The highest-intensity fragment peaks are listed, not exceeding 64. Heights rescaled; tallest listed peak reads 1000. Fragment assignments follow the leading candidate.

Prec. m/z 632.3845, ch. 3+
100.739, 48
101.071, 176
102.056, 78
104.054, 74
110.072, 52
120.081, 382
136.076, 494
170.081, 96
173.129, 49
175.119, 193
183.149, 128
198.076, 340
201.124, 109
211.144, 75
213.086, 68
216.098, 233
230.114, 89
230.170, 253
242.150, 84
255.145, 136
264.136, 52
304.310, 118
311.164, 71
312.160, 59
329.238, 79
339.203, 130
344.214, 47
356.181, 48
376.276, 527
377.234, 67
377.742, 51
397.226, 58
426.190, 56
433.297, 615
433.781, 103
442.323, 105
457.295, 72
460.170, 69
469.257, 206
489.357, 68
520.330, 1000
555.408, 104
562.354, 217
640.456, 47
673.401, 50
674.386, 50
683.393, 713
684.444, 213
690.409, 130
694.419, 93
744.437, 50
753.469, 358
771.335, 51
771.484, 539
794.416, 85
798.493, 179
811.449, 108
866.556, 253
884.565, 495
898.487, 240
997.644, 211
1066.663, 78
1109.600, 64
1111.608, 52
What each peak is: 101.071 -> imm(Q); 102.056 -> imm(E); 136.076 -> imm(Y); 173.129 -> internal SL-CO; 201.124 -> internal SL; 216.098 -> internal SQ; 230.170 -> whole tag; 329.238 -> b1; 376.276 -> y1; 397.226 -> y5-H2O^2+; 433.297 -> y2; 442.323 -> b2; 520.330 -> y3; 555.408 -> b3; 683.393 -> y4; 684.444 -> b4; 753.469 -> b5-H2O; 771.484 -> b5; 811.449 -> y5; 866.556 -> b6-H2O; 884.565 -> b6; 898.487 -> y6; 997.644 -> b7; 1066.663 -> b8-H2O
Interpretation: (+229.16)-VILESLLSQYSGK(+229.16) (99%)
PTMs: a TMT 6/10/11-plex tag on the N-terminus and a TMT 6/10/11-plex tag on K13
Calculated monoisotopic mass: 1894.1181 Da
Error: +7.1 ppm
Explained intensity: 64%
Backbone bonds with an ion: 12 of 12
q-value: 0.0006
Order not shown by the fragments: none

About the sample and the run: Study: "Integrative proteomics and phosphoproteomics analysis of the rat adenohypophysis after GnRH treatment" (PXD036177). Sampled organism(s): Rattus norvegicus. Recorded for this sample: material: adenohypophysis; multiplexed conditions: negative control and GnRH (gonadorelin) treated. Proteins were proteolysed with trypsin. Fragmentation by HCD; spectra measured on Q Exactive HF.